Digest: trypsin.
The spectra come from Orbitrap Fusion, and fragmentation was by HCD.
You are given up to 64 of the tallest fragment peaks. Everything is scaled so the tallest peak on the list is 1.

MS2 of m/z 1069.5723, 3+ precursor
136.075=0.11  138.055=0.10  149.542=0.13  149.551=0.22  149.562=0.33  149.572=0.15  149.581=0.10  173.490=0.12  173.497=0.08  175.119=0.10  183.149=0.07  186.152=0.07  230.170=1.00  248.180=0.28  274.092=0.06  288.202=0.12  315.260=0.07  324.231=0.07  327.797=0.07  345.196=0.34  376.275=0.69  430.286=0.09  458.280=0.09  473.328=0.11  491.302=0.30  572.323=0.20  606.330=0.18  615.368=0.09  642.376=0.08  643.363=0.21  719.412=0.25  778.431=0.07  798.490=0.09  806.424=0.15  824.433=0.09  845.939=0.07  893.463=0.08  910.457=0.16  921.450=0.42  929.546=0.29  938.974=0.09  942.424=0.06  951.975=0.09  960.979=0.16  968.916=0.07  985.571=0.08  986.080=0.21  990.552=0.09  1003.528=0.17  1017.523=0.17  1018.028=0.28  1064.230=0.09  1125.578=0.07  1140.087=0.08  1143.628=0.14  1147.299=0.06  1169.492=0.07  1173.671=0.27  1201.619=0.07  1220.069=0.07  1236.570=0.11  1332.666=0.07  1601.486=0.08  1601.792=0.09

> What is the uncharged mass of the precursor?
From (m/z − 1.00728) × 3 we get 3205.695 Da.

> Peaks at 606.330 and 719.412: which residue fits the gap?
The difference is 113.082, which corresponds to leucine or isoleucine (L/I), residue mass 113.084.

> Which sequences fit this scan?
* (tmt)-DINAYN(deam)GEEPK(tmt)ETLPFPIIDDK(tmt) (99%)

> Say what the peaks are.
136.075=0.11 [imm(Y)]  138.055=0.10 [?]  149.542=0.13 [?]  149.551=0.22 [?]  149.562=0.33 [?]  149.572=0.15 [?]  149.581=0.10 [?]  173.490=0.12 [?]  173.497=0.08 [?]  175.119=0.10 [?]  183.149=0.07 [?]  186.152=0.07 [?]  230.170=1.00 [cleaved tag]  248.180=0.28 [?]  274.092=0.06 [?]  288.202=0.12 [?]  315.260=0.07 [?]  324.231=0.07 [?]  327.797=0.07 [?]  345.196=0.34 [b1]  376.275=0.69 [y1]  430.286=0.09 [a2]  458.280=0.09 [b2]  473.328=0.11 [?]  491.302=0.30 [y2]  572.323=0.20 [b3]  606.330=0.18 [y3]  615.368=0.09 [a4]  642.376=0.08 [?]  643.363=0.21 [b4]  719.412=0.25 [y4]  778.431=0.07 [a5]  798.490=0.09 [int(PK(tmt)ETL)]  806.424=0.15 [b5]  824.433=0.09 [?]  845.939=0.07 [b11²⁺]  893.463=0.08 [?]  910.457=0.16 [b12²⁺]  921.450=0.42 [b6]  929.546=0.29 [y6]  938.974=0.09 [?]  942.424=0.06 [?]  951.975=0.09 [b13-H2O²⁺]  960.979=0.16 [b13²⁺]  968.916=0.07 [?]  985.571=0.08 [?]  986.080=0.21 [y13²⁺]  990.552=0.09 [?]  1003.528=0.17 [?]  1017.523=0.17 [b14²⁺]  1018.028=0.28 [b14²⁺ isotope]  1064.230=0.09 [?]  1125.578=0.07 [?]  1140.087=0.08 [?]  1143.628=0.14 [y16²⁺]  1147.299=0.06 [?]  1169.492=0.07 [?]  1173.671=0.27 [y8]  1201.619=0.07 [?]  1220.069=0.07 [?]  1236.570=0.11 [?]  1332.666=0.07 [?]  1601.486=0.08 [?]  1601.792=0.09 [?]

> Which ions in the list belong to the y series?
y1, y2, y3, y4, y6, y8, y13 and y16.

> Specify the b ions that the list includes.
b1, b2, b3, b4, b5, b6, b11, b12, b13 and b14.

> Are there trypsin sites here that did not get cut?
1 altogether: after K11.